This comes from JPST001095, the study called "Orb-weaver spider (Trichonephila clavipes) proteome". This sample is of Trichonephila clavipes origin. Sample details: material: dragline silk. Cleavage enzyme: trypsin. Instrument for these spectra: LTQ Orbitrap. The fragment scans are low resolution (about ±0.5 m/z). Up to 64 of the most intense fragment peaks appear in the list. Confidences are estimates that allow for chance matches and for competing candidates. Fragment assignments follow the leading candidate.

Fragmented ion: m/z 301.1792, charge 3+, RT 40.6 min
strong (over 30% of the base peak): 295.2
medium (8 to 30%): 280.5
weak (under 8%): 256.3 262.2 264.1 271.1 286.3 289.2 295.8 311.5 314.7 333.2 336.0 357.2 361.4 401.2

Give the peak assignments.
262.2,y2
271.1,b5²⁺
295.2,parent-H2O³⁺
357.2,b3

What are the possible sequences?
RVTPSVSR (high, 98%)